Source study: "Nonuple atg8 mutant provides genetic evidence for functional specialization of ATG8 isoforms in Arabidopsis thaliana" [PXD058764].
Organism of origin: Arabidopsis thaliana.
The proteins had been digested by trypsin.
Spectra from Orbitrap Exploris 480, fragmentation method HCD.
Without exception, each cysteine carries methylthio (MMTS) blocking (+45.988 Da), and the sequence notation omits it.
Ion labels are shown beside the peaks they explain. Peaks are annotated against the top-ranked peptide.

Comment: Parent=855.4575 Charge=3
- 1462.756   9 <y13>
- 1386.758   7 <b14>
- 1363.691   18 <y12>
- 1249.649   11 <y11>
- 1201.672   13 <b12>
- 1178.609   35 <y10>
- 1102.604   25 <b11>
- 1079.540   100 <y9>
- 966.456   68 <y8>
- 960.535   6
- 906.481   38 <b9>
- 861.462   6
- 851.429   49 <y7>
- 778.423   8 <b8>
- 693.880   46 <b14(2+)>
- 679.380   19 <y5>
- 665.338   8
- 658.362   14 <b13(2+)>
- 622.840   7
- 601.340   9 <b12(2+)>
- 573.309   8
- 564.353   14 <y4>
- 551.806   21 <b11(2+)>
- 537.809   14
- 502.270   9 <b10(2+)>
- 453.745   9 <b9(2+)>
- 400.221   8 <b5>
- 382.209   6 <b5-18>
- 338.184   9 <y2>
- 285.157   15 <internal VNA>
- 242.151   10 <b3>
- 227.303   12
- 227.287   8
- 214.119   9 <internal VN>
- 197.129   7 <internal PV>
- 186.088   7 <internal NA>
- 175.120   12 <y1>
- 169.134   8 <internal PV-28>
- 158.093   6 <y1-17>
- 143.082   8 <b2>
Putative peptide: AAVSALQHQPVVNAVIDGDDIIYR
Chance of being right: 0.99
Mods: none
Formula: C113H182N32O36
Precursor error: +4.4 ppm
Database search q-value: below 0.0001
Order taken from the database: S4-A5, L6-H8, G18-D19